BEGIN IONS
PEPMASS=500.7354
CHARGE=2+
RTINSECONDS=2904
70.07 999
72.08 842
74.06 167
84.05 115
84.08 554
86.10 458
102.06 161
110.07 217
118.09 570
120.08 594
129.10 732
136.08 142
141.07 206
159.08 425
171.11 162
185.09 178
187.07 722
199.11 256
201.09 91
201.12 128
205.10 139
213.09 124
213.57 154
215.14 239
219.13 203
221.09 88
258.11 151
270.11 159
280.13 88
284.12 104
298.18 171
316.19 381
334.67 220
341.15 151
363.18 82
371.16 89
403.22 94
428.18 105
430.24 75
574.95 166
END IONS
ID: GEAGPDASPTV
How sure: firm, 99%
Mods: none
Precursor mass error: +5.3 ppm
Matched intensity: 60%
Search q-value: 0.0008
Species: Homo sapiens
Neutral mass: 999.456 Da
What each peak is:
m/z 70.07: imm P
m/z 72.08: imm V
m/z 74.06: imm T
m/z 84.05: imm E-H2O
m/z 102.06: imm E
m/z 118.09: y1+
m/z 159.08: a2+
m/z 171.11: internal-PT-CO
m/z 185.09: internal-SP
m/z 187.07: b2+
m/z 199.11: internal-PT
m/z 201.09: internal-EA
m/z 201.12: y2-H2O+
m/z 213.09: internal-PD
m/z 219.13: y2+
m/z 258.11: b3+
m/z 270.11: internal-GPD
m/z 284.12: internal-PDA
m/z 298.18: y3-H2O+
m/z 316.19: y3+
m/z 341.15: internal-AGPD
m/z 371.16: internal-PDAS
m/z 403.22: y4+

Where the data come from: Source organism: Homo sapiens. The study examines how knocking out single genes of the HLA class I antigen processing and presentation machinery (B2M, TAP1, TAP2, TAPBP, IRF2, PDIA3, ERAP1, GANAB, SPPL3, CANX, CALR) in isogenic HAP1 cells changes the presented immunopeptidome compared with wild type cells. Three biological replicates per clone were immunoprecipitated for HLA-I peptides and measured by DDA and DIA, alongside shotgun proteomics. The sample: strain: HAP1; material: cultured cells; extract: HLA class I immunopeptides (W6/32 immunoprecipitation). A protease was not used on the sample before the peptides were measured. The instrument was Q Exactive HF, and the fragmentation method was HCD.